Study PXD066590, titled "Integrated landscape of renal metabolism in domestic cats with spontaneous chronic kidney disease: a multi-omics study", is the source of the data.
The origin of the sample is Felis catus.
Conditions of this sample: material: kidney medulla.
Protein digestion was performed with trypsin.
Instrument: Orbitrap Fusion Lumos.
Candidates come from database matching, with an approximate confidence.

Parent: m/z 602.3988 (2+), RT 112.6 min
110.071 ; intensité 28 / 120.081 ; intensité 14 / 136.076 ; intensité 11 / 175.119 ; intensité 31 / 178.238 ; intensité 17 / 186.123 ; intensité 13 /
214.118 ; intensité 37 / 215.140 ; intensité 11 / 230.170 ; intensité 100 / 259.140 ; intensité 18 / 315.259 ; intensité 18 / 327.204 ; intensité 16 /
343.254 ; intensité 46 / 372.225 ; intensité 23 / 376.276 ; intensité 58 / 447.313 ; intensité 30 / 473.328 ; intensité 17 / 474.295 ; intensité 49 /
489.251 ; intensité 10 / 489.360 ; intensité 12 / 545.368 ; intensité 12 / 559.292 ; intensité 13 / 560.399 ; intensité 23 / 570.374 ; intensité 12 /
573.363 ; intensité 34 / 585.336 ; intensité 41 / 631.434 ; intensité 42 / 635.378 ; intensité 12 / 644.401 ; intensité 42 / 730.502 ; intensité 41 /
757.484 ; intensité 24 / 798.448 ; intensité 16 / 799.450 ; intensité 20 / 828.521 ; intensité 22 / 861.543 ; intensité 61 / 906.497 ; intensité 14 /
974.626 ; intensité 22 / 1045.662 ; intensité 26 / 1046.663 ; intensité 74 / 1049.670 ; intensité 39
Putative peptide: [+229.1629]-LMVALAK[+229.1629] [near certain, 99%]
Protein: Annexin (ANXA2, A0ABI8A2I2); Residues: 198-204; Protein's organism: Felis catus; Observed mass: 1202.783 Da
Assignments: 230.170 = intact tag, 861.543 = y(6), 376.276 = y(1), 474.295 = b(2), 343.254 = b(1), 631.434 = y(4), 644.401 = b(4), 730.502 = y(5), 573.363 = b(3), 447.313 = y(2), 757.484 = b(5), 560.399 = y(3), 828.521 = b(6), 315.259 = a(1), 545.368 = a(3)